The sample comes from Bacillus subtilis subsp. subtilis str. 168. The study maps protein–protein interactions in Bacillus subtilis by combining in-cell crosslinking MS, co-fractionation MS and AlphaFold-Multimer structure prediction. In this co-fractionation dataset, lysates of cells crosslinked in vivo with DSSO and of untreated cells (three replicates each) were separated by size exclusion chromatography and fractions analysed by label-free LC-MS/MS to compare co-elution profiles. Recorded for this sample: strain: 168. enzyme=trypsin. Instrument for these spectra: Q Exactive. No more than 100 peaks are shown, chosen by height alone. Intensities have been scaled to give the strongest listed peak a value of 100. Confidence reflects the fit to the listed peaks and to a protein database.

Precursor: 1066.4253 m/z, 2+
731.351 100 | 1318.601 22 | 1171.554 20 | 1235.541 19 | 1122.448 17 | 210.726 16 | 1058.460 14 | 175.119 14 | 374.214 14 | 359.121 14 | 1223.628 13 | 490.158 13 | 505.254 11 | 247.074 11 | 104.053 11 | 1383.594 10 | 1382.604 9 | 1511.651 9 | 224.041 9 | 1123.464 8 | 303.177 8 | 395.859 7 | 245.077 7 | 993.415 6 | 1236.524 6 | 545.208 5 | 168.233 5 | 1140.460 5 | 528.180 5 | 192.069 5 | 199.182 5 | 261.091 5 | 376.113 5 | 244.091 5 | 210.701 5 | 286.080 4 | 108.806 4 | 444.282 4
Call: MDENMEFLEM(+15.99)DPEMAQR
Confidence: 0.99
Other possibilities: n/a
Formula: C86H134N22O33S4
Monoisotopic mass: 2130.8366 Da
Error: -0.3 ppm
Share of listed intensity explained: 69%
Bond coverage: 13 of 16
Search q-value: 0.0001
Observed mass: 2130.836 Da
Residues whose order the peaks leave open: M1-D2, M10-D11, P12-E13
Matched peaks: 175.119 -> y1 +R; 303.177 -> y2 +Q; 374.214 -> y3 +A; 505.254 -> y4 +M; 731.351 -> y6 +PE; 993.415 -> y8 +M(+15.99)D; 1122.448 -> y9 +E; 1235.541 -> y10 +L; 1382.604 -> y11 +F; 1511.651 -> y12 +E; 247.074 -> b2 +MD; 376.113 -> b3 +E; 490.158 -> b4 +N; 1058.460 -> y9-CH4SO; 1318.601 -> y11-CH4SO; 244.091 -> int EN; 245.077 -> int DE; 261.091 -> int ME; 359.121 -> int DEN; 104.053 -> immonium M